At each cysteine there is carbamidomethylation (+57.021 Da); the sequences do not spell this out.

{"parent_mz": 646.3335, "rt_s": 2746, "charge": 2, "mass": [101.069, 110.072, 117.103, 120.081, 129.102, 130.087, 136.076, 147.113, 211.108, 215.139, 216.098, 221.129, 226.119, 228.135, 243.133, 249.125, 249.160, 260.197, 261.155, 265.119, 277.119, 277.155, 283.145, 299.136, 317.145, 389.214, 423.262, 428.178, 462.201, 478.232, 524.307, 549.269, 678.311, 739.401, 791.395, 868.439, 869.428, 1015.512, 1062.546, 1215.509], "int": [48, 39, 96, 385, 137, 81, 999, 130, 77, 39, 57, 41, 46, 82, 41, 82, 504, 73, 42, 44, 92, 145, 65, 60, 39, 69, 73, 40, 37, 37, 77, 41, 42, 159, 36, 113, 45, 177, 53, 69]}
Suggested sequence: LYFESQTYLK
Reliability: very strong
Modifications: none | Theoretical neutral mass: 1290.6496 Da | Measured neutral mass: 1290.652 Da | Residues the ladder does not order: L1-Y2, S5-Q6
Labelled peaks:
ion	m/z
imm(F)	120.081
y1-H2O	129.102
y1-NH3	130.087
imm(Y)	136.076
y1	147.113
int. SQ	216.098
int. FE-CO	249.125
a2	249.160
y2	260.197
int. TY	265.119
int. FE	277.119
b2	277.155
int. SQT-H2O	299.136
int. SQT	317.145
y3	423.262
y4	524.307
y6	739.401
y7	868.439
y8	1015.512
Likely also present: VQSALLEAMAEK/2 at m/z 645.34, with b2 228.135, y4 478.232, y5 549.269, y6 678.311, y7 791.395, y10 1062.546

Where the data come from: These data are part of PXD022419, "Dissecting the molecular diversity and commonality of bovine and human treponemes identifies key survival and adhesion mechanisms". Sample details: organism: Treponema pedis; material: cell pellet. The sample was digested using trypsin. Acquired on Q Exactive.